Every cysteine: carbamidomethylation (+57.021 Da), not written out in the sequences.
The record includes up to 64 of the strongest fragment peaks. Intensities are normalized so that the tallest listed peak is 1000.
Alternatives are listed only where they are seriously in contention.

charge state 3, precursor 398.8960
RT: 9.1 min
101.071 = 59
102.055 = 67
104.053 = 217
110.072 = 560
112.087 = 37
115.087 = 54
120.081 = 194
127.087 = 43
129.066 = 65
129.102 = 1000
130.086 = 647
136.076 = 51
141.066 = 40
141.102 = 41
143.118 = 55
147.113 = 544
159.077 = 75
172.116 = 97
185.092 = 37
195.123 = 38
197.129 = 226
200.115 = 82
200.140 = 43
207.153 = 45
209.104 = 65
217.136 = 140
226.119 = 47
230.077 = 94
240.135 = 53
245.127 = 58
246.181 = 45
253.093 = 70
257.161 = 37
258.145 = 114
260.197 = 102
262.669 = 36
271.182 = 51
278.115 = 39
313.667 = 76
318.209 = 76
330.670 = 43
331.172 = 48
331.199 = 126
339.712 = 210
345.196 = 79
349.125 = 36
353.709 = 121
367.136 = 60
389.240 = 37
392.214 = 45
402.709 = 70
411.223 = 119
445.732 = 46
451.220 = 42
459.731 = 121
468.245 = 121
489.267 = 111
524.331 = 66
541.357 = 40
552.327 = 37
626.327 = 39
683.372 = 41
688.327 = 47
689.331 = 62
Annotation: 147.113 is y1; 260.197 is y2; 489.267 is y4; 626.327 is y5; 313.667 is y5(2+); 200.115 is b1; 353.709 is b6(2+); 411.223 is b7(2+); 468.245 is b8(2+); 129.102 is y1-H2O; 130.086 is y1-NH3; 552.327 is b5-NH3; 345.196 is b6-NH3(2+); 402.709 is b7-NH3(2+); 459.731 is b8-NH3(2+); 367.136 is int(HDN); 110.072 is H immonium; 112.087 is R-NH3 immonium
Peptide: (+43.01)-RKLGAHDNLK, tentative
Neutral mass: 1193.666 Da

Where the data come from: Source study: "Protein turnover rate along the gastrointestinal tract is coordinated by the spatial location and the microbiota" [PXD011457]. The sample material stems from Mus musculus. The sample: fraction: SAX fraction pH 11. Proteolysis: trypsin. The fragmentation method was HCD.